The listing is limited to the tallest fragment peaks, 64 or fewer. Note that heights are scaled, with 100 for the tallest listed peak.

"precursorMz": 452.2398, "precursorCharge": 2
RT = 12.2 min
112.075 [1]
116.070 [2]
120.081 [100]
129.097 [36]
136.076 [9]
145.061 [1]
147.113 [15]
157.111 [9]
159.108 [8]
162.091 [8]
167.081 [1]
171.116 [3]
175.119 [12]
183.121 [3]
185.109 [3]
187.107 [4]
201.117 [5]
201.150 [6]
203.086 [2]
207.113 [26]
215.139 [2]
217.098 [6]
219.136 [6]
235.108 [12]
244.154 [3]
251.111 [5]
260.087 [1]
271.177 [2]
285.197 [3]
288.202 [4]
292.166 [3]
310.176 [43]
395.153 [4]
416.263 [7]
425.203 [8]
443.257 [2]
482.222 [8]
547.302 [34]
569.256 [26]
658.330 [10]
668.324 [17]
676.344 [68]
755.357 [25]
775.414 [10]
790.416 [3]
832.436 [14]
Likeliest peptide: AGVEMQIR
Estimated confidence: 99%
Theoretical neutral mass: 902.4644 Da; Bonds covered: 7 of 7; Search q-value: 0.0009; Precursor neutral mass: 902.465 Da; Residues the ladder does not order: none
What each peak is: y1 = 175.119; y2-17 = 271.177; y2 = 288.202; y3 = 416.263; y4 = 547.302; y5-18 = 658.330; y5 = 676.344; y6 = 775.414; y7 = 832.436
Likely also present: FSVSGDYK [z=2] - y1 = 147.113; b2 = 235.108; y2 = 310.176; y3 = 425.203; y4 = 482.222; y5 = 569.256; y6 = 668.324; y7 = 755.357

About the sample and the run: The protease used was trypsin.